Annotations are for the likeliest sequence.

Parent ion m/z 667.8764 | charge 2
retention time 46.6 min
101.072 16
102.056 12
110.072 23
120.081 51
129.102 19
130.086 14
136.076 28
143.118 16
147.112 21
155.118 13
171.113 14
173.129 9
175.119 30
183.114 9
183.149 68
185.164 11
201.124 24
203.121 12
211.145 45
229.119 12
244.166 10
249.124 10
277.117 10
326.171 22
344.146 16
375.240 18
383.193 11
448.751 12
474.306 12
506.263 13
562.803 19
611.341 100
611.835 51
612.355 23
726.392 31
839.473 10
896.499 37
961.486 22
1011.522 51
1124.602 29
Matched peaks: 110.072 immonium H | 143.118 int. GI-CO | 171.113 int. GI | 173.129 int. SI-CO | 175.119 y1 | 183.114 int. SI-H2O | 183.149 a2 | 201.124 int. SI | 211.145 b2 | 229.119 int. LD | 326.171 int. PLD | 375.240 y3 | 383.193 int. PLDG | 448.751 y8++ | 474.306 y4 | 506.263 y9++ | 562.803 y10++ | 611.341 y11++ | 726.392 y6 | 839.473 y7 | 896.499 y8 | 1011.522 y9 | 1124.602 y10
First choice: LPLDGIDHVSIR
Certainty: secure
Alternative assignments: none
Molecular formula: C59H99N17O18 | Calculated monoisotopic mass: 1333.7354 Da | Error: +2.1 ppm | Share of listed intensity explained: 64% | Backbone bonds with an ion: 9 of 11 | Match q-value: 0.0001

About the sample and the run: The digest was prepared with trypsin. Dissociation method: HCD.